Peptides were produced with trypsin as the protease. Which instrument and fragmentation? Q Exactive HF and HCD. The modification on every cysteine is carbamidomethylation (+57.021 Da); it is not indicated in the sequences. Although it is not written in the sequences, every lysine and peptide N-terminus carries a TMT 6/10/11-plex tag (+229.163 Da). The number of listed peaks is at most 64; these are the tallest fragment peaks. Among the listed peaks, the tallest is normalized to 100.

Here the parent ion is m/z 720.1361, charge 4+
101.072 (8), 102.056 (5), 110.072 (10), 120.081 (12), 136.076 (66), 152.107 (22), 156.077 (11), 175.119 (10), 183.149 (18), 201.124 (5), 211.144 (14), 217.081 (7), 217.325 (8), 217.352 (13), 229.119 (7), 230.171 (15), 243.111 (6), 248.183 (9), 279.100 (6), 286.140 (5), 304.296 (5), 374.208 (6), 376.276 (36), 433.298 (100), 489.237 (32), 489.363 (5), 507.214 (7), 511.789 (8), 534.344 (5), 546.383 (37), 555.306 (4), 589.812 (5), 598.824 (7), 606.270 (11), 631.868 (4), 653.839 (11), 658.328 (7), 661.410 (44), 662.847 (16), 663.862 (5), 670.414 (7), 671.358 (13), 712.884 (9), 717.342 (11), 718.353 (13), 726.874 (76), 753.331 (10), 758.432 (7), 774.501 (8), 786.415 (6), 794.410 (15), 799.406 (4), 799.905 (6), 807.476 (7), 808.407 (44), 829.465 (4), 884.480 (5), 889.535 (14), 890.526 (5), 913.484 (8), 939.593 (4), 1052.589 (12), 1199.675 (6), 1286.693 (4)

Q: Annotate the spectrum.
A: 433.298: y2, 726.874: b11(2+), 136.076: Imm-Y, 661.410: y4, 808.407: b12(2+), 546.383: y3, 376.276: y1, 489.237: internal PLYD, 183.149: internal PL-28, 662.847: b10(2+), 230.171: whole tag, 211.144: internal PL, 889.535: y6, 718.353: b11-17(2+), 1052.589: y7, 653.839: b10-18(2+), 110.072: Imm-H, 511.789: b7(2+), 913.484: b14(2+), 101.072: Imm-Q, 774.501: y5, 507.214: internal YDLD, 807.476: b5, 598.824: b9(2+), 229.119: internal DL, 670.414: b4, 799.905: b12-17(2+), 279.100: internal YD, 374.208: internal YPL, 286.140: internal DLG, 589.812: b9-18(2+), 201.124: internal DL-28, 631.868: y9(2+), 555.306: b8(2+), 799.406: b12-18(2+)

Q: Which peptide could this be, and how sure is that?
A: AQQIHSQSSQQYPLYDLDLGK - 99%

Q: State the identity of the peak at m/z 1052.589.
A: The ion y7 accounts for m/z 1052.589: the last 7 residues (YDLDLGK), charge 1+.